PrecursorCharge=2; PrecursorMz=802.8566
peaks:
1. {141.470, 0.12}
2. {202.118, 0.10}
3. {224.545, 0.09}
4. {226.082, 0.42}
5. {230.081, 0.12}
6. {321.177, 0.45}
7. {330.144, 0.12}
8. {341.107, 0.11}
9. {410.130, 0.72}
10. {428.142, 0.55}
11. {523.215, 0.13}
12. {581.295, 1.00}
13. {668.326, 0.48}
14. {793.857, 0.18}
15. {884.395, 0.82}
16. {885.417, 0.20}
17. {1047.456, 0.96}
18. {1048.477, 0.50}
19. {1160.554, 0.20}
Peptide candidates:
- QNDSLYSESPYSSK, high, 90%
Modifications: none
Formula: C68H101N17O28
Precursor mass error: -1.0 ppm
Bond coverage: 6 of 13
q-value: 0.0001
Protein match: Tight junction protein ZO-1-like isoform X1 (LOC113499368, A0A7E5W4N3)
Species: Trichoplusia ni
Fragment annotation: 226.082 (b2-NH3), 321.177 (y3), 330.144 (a3), 341.107 (b3-NH3), 428.142 (b4-NH3), 581.295 (y5), 668.326 (y6), 793.857 (prec-H2O^2), 884.395 (y8), 1047.456 (y9), 1160.554 (y10)

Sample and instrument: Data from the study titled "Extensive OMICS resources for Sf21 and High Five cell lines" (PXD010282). The study's record names Spodoptera frugiperda and Trichoplusia ni. Sample conditions: strain: High Five; material: cells; extract: tryptic peptides, high pH reversed-phase prefractionated; method: MaxQuant Andromeda peak list, HCD FTMS. Protease for the digest: trypsin. Note that fragments of known charge are reported as if singly charged.